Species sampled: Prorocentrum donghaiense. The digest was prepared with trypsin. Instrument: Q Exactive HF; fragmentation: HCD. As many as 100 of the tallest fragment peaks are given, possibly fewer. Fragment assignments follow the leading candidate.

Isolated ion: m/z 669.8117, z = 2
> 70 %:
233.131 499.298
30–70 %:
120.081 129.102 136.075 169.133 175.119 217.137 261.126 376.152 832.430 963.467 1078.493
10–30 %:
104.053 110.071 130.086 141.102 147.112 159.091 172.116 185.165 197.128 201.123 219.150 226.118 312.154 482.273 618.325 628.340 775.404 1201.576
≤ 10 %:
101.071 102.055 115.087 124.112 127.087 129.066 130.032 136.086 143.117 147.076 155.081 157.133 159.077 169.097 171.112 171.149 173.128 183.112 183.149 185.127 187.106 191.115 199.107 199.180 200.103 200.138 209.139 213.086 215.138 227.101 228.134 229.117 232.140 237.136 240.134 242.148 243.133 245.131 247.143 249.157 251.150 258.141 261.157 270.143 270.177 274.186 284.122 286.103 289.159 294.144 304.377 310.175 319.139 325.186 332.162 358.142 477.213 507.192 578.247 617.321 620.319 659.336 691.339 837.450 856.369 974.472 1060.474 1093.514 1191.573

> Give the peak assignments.
y1 175.119 | y2 274.186 | y4 499.298 | y5 628.340 | y6 775.404 | y7 832.430 | y8 963.467 | y9 1078.493 | y10 1191.573 | b2 261.126 | b3 376.152 | b4 507.192 | y4-NH3 482.273 | y9-H2O 1060.474 | b2-CH4SO 197.128 | b3-CH4SO 312.154 | b3-H2O 358.142 | a2 233.131 | int EP-CO 199.107 | int QV-CO 200.138 | int LD-CO 201.123 | int PQ 226.118 | int EP 227.101 | int QV 228.134 | int LD 229.117 | int PQV 325.186 | Q immonium 101.071 | E immonium 102.055 | M immonium 104.053 | F immonium 120.081

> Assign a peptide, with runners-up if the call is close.
M[Oxidation]LDMGFEPQVR (confident)

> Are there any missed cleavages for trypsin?
Missed cleavages: none.